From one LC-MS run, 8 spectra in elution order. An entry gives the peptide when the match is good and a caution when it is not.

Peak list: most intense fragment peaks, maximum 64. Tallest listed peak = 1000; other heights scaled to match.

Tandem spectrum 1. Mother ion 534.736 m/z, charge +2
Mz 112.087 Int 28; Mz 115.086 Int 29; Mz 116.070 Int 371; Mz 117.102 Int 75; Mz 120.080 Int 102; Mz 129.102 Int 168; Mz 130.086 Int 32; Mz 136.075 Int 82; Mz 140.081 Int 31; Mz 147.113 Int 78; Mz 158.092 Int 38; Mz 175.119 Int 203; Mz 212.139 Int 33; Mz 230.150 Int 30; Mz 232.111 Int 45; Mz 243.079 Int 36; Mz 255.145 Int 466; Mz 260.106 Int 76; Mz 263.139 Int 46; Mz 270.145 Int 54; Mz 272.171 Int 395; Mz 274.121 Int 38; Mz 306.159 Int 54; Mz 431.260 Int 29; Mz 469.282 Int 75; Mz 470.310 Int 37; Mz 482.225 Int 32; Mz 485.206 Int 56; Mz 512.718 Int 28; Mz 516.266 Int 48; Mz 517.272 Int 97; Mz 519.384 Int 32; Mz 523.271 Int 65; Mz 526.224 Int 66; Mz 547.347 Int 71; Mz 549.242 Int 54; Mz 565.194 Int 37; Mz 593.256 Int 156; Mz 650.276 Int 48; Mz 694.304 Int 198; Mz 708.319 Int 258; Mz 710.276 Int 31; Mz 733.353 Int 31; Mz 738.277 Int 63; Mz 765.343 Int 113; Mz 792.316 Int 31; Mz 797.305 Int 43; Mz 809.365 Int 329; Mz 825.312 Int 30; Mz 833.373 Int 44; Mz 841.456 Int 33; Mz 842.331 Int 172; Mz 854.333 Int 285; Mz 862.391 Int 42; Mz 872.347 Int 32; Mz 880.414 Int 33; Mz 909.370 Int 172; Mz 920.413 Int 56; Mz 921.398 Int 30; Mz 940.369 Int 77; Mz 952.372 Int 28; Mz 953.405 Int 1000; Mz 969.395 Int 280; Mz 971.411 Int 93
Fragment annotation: 116.07 = y1+ | 482.23 = y4+ | 708.32 = y6+ | 809.37 = y7+ | 969.40 = y8+ | 485.21 = y8++ | 260.11 = b2+ | 738.28 = b6+ | 825.31 = b7+ | 953.41 = b8+ | 593.26 = y5-H2O+ | 952.37 = y8-NH3+ | 232.11 = a2+ | 710.28 = a6+ | 526.22 = parent-NH3++
Peptide matches: {"VC[Carbamidomethyl]TPEESKP plus a sodium ion in place of a proton (+21.982 Da), site not determined": "90%"}
Precursor neutral mass: 1067.457 Da

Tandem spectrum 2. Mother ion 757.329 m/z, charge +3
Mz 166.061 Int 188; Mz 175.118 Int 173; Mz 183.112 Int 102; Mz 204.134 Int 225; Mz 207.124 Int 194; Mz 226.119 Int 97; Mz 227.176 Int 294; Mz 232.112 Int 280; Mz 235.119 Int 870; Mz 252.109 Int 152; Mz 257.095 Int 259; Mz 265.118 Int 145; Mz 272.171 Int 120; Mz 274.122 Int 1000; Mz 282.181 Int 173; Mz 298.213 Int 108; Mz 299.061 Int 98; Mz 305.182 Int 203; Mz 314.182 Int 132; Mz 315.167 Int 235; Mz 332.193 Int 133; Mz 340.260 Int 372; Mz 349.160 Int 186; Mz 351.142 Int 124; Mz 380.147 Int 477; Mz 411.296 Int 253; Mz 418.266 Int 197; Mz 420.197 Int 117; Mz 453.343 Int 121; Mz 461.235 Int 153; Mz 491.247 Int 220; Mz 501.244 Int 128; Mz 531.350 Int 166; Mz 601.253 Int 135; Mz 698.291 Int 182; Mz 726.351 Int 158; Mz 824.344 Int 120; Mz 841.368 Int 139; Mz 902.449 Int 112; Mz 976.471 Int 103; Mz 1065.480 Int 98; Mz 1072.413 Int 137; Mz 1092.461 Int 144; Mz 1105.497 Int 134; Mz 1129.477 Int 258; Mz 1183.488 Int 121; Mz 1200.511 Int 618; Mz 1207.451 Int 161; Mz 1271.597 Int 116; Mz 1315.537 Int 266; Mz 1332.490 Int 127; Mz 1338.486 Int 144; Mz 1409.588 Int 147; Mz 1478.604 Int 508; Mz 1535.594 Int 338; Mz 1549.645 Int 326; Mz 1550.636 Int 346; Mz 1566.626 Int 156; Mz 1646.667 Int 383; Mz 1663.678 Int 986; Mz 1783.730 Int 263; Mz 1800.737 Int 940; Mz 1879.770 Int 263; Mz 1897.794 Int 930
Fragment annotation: 204.13 = y2+ | 332.19 = y3+ | 1129.48 = y9+ | 1200.51 = y10+ | 1315.54 = y11+ | 1478.60 = y12+ | 1549.65 = y13+ | 1663.68 = y14+ | 1800.74 = y15+ | 1897.79 = y16+ | 274.12 = b2+ | 314.18 = y3-H2O+ | 315.17 = y3-NH3+ | 1183.49 = y10-NH3+ | 1646.67 = y14-NH3+ | 1783.73 = y15-NH3+ | 1879.77 = y16-H2O+ | 207.12 = int(PH-CO) | 235.12 = int(PH) | 252.11 = int(HN) | 349.16 = int(PHN) | 420.20 = int(PHNA) | 698.29 = int(PHNAYD) | 1550.64 = y13+ iso1
Peptide matches: {"IC[Carbamidomethyl]VPHNAYDAC[Carbamidomethyl]QQMVEQGK and a sodium ion in place of a proton (+21.982 Da), position not fixed by the fragments": "90%"}
Precursor neutral mass: 2268.965 Da

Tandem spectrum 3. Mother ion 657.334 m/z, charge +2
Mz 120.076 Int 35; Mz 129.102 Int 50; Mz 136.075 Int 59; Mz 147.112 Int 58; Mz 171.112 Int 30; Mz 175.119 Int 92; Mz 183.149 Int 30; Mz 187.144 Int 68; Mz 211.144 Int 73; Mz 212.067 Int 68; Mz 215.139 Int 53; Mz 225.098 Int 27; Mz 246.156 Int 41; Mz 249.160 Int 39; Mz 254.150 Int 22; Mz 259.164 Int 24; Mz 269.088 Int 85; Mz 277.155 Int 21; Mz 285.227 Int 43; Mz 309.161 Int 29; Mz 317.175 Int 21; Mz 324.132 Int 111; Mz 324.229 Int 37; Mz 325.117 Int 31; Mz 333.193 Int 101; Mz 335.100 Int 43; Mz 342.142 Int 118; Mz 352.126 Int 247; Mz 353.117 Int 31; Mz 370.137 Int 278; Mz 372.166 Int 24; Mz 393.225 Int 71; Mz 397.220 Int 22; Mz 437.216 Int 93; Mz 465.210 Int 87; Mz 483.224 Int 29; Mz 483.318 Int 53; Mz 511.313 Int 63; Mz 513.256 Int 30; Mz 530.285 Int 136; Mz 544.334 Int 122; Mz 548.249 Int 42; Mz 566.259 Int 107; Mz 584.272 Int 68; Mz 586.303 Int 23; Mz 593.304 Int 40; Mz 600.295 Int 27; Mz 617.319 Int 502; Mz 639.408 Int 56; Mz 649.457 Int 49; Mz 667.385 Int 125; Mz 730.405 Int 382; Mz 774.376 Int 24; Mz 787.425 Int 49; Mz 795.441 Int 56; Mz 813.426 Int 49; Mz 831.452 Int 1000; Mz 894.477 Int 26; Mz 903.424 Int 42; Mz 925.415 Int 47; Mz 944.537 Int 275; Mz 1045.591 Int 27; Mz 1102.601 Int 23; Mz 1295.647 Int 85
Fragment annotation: 175.12 = y1+ | 246.16 = y2+ | 393.23 = y3+ | 530.29 = y4+ | 617.32 = y5+ | 730.41 = y6+ | 831.45 = y7+ | 944.54 = y8+ | 1045.59 = y9+ | 1102.60 = y10+ | 212.07 = b2+ | 269.09 = b3+ | 370.14 = b4+ | 483.22 = b5+ | 584.27 = b6+ | 513.26 = y4-NH3+ | 600.30 = y5-NH3+ | 813.43 = y7-H2O+ | 352.13 = b4-H2O+ | 465.21 = b5-H2O+ | 566.26 = b6-H2O+ | 903.42 = b9-H2O+ | 342.14 = a4+ | 187.14 = int(TI-CO) | 215.14 = int(TI) | 225.10 = int(SH) | 372.17 = int(SHF)
Peptide matches: {"N[Ammonia-loss]NGTITISHFAR": "35%", "NN[Ammonia-loss]GTITISHFAR": "35%"}
Precursor neutral mass: 1312.653 Da

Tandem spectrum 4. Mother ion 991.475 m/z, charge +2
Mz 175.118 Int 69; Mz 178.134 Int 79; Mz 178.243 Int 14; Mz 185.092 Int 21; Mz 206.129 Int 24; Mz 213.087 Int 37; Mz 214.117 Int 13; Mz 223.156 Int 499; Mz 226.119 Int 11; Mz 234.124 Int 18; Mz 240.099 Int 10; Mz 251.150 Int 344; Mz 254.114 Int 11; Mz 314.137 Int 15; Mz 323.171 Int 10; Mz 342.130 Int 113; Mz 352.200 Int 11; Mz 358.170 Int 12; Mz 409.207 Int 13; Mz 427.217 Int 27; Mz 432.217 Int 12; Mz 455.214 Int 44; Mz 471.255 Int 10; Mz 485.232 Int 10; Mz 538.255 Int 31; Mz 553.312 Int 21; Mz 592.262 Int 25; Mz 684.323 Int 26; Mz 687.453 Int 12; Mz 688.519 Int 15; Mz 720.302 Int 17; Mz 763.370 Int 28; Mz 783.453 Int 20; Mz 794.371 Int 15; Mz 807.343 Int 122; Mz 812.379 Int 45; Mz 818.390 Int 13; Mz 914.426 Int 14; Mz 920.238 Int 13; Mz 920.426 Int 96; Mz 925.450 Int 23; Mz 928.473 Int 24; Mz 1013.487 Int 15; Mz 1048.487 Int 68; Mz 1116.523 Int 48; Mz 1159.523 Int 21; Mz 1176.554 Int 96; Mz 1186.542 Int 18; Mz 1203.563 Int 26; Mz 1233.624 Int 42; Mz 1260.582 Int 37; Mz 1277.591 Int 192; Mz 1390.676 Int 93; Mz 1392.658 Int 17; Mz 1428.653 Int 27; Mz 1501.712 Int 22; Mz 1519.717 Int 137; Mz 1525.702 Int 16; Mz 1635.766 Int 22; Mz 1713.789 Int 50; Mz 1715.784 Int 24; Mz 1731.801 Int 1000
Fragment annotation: 175.12 = y1+ | 432.22 = y4+ | 720.30 = y6+ | 807.34 = y7+ | 920.43 = y8+ | 1048.49 = y9+ | 1176.55 = y10+ | 1277.59 = y11+ | 1519.72 = y13+ | 1731.80 = y15+ | 251.15 = b2+ | 592.26 = b5+ | 1390.68 = b12+ | 1159.52 = y10-NH3+ | 1260.58 = y11-NH3+ | 1501.71 = y13-H2O+ | 1713.79 = y15-H2O+ | 914.43 = y16-NH3++ | 223.16 = a2+ | 185.09 = int(PD-CO) | 213.09 = int(PD) | 342.13 = int(PDE) | 358.17 = int(TQQ) | 455.21 = int(LPDE) | 471.26 = int(ITQQ) | 684.32 = int(PDEITQ)
Peptide matches: {"HLPDEITQQISQC[Carbamidomethyl]AADR": "75%"}
Precursor neutral mass: 1980.935 Da

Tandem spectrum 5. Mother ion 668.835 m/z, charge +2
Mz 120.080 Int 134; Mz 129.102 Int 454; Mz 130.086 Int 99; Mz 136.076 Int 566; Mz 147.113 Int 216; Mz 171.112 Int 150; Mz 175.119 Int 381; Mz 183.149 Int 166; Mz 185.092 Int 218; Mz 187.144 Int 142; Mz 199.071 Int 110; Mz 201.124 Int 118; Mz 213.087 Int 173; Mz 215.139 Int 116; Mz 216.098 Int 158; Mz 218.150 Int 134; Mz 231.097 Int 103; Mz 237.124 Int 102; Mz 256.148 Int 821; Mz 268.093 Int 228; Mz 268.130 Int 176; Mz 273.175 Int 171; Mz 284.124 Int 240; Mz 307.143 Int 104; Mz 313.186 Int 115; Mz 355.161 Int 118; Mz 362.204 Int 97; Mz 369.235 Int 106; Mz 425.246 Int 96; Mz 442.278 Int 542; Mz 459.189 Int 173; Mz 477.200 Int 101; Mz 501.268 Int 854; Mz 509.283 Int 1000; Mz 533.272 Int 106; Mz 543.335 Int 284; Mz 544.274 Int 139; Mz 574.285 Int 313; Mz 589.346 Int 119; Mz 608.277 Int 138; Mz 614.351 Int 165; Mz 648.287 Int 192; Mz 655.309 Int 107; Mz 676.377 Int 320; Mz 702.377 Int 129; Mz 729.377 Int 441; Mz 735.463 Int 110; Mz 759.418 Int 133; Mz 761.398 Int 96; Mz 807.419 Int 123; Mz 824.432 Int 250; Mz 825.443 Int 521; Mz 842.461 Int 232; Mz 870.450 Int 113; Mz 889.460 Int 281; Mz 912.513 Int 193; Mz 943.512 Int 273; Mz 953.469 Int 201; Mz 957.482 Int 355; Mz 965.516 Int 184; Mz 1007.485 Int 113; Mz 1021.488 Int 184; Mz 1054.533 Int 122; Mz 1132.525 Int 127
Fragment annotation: 147.11 = y1+ | 218.15 = y2+ | 501.27 = y5+ | 614.35 = y6+ | 729.38 = y7+ | 842.46 = y8+ | 943.51 = y9+ | 231.10 = b2+ | 129.10 = y1-H2O+ | 130.09 = y1-NH3+ | 201.12 = y2-NH3+ | 825.44 = y8-NH3+ | 213.09 = b2-H2O+ | 477.20 = b4-H2O+ | 284.12 = int(PAD) | 355.16 = int(PADA) | 136.08 = imm Y
Peptide matches: {"ETYTIDIPADAK": "99%"}
Molecular formula: C59H93N13O22; Precursor neutral mass: 1335.655 Da

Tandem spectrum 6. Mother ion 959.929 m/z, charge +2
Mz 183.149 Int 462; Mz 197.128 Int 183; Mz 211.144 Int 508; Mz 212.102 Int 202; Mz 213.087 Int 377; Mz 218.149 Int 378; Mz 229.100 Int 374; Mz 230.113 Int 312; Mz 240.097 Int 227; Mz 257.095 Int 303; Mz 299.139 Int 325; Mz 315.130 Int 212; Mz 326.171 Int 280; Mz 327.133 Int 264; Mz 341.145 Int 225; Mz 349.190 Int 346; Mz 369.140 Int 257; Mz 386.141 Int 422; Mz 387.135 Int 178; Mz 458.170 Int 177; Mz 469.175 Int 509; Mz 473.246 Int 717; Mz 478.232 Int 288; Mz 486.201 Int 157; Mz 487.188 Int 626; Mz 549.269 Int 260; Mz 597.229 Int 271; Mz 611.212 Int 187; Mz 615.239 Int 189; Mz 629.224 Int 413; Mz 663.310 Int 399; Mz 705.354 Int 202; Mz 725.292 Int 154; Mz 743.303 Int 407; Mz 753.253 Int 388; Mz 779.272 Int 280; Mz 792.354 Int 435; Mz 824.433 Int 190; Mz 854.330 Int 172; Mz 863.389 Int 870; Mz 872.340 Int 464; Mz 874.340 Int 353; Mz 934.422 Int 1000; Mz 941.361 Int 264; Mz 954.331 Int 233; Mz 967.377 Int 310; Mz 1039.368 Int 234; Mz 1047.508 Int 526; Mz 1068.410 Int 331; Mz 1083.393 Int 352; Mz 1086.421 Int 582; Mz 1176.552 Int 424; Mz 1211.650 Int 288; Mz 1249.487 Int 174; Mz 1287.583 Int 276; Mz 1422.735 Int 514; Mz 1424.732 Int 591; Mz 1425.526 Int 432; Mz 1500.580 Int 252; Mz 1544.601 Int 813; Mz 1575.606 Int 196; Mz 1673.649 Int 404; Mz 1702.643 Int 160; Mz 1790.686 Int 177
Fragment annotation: 218.15 = y2+ | 349.19 = y3+ | 478.23 = y4+ | 549.27 = y5+ | 663.31 = y6+ | 792.35 = y7+ | 863.39 = y8+ | 934.42 = y9+ | 1047.51 = y10+ | 1176.55 = y11+ | 257.10 = b2+ | 386.14 = b3+ | 487.19 = b4+ | 615.24 = b5+ | 743.30 = b6+ | 872.34 = b7+ | 1287.58 = y12-NH3+ | 469.18 = b4-H2O+ | 597.23 = b5-H2O+ | 725.29 = b6-H2O+ | 854.33 = b7-H2O+ | 229.10 = a2+ | 212.10 = int(TQ-H2O) | 230.11 = int(TQ) | 315.13 = int(AEN)
Peptide matches: {"C[Pyro-carbamidomethyl]LETQQELAAENAEMAK": "75%"}
Precursor neutral mass: 1917.843 Da

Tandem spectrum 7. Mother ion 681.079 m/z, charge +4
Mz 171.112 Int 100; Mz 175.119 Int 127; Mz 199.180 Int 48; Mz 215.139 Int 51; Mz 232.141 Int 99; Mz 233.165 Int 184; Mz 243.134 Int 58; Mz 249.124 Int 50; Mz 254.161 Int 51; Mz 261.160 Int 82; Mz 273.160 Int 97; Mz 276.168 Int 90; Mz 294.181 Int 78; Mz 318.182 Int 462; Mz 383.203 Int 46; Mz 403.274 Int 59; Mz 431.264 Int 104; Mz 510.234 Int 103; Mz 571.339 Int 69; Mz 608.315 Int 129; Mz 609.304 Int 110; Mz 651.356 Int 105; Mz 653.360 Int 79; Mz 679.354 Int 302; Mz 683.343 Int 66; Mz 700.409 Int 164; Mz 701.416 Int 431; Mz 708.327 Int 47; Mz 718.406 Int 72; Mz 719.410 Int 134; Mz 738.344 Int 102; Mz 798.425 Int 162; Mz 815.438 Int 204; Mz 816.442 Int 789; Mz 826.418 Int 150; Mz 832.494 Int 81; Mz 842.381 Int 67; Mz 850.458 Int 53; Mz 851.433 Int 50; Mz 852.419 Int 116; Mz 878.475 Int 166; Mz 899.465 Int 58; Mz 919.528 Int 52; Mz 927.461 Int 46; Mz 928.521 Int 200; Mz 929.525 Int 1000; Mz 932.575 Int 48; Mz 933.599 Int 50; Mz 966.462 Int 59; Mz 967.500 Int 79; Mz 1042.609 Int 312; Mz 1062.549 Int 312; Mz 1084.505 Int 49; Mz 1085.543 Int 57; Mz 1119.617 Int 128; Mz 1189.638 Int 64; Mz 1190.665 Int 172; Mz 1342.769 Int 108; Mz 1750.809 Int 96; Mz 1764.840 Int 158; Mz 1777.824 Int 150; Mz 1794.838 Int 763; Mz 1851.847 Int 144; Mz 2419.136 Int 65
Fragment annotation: 175.12 = y1+ | 276.17 = y2+ | 1794.84 = y16+ | 254.16 = b2+ | 383.20 = b3+ | 608.32 = b5+ | 679.35 = b6+ | 826.42 = b7+ | 927.46 = b8+ | 816.44 = b15++ | 1777.82 = y16-NH3+ | 651.36 = a6+ | 798.43 = a7+
Peptide matches: {"RPEPQAFTPGLLNLPSWASESETR with a potassium ion in place of a proton (+37.956 Da) (unlocalised)": "40%"}
Precursor neutral mass: 2720.287 Da

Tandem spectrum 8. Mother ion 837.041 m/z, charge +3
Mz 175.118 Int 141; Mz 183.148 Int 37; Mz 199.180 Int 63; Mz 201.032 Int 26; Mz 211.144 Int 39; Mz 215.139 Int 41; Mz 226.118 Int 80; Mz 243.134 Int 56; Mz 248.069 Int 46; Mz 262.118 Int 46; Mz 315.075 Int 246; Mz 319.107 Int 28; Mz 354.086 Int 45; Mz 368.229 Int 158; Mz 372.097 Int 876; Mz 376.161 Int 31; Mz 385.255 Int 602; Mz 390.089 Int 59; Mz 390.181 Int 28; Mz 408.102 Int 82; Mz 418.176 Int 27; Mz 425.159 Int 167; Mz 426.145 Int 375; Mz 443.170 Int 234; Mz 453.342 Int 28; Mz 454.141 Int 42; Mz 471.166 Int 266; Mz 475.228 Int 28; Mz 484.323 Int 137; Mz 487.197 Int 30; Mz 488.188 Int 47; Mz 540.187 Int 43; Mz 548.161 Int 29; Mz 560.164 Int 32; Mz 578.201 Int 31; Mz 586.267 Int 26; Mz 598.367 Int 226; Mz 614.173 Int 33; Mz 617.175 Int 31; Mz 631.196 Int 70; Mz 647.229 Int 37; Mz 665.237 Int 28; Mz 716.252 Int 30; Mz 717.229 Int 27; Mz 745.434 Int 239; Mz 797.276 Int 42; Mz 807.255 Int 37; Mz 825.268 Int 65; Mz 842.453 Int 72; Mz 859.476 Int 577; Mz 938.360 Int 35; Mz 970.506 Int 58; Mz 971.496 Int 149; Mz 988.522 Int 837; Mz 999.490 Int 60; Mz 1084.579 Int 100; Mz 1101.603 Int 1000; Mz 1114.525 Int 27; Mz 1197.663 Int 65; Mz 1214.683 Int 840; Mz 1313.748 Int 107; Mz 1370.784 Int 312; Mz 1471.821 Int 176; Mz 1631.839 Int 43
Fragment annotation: 175.12 = y1+ | 385.26 = y3+ | 484.32 = y4+ | 598.37 = y5+ | 745.43 = y6+ | 859.48 = y7+ | 988.52 = y8+ | 1101.60 = y9+ | 1214.68 = y10+ | 1313.75 = y11+ | 1370.78 = y12+ | 1471.82 = y13+ | 1631.84 = y14+ | 201.03 = b2+ | 315.08 = b3+ | 372.10 = b4+ | 471.17 = b5+ | 631.20 = b6+ | 368.23 = y3-NH3+ | 842.45 = y7-NH3+ | 970.51 = y8-H2O+ | 971.50 = y8-NH3+ | 1084.58 = y9-NH3+ | 1197.66 = y10-NH3+ | 354.09 = b4-H2O+ | 454.14 = b5-NH3+ | 614.17 = b6-NH3+ | 443.17 = a5+ | 183.15 = int(PI-CO) | 211.14 = int(PI) | 215.14 = int(LE-CO) | 243.13 = int(LE) | 248.07 = int(C[Carbamidomethyl]S) | 262.12 = int(NF) | 319.11 = int(C[Carbamidomethyl]TG) | 376.16 = int(NFN) | 390.09 = int(C[Carbamidomethyl]SC[Carbamidomethyl]-H2O) | 408.10 = int(C[Carbamidomethyl]SC[Carbamidomethyl]) | 418.18 = int(C[Carbamidomethyl]TGV) | 475.23 = int(NFNV)
Peptide matches: {"C[Pyro-carbamidomethyl]GNGVC[Carbamidomethyl]SC[Carbamidomethyl]C[Carbamidomethyl]TGVILENFNVPIR": "75%"}
Precursor neutral mass: 2508.101 Da

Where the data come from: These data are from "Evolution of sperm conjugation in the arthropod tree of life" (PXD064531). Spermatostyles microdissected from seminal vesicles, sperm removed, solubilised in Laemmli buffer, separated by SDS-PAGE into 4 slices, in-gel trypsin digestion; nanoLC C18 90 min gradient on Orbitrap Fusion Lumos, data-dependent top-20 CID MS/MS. Experimental condition: organism: Cuerna striata; material: spermatostyles (pooled from several males); extract: SDS-PAGE gel slice, in-gel tryptic digest; fraction: gel slice 2. enzyme=trypsin. The mass spectrometer used for acquisition was Orbitrap Fusion Lumos.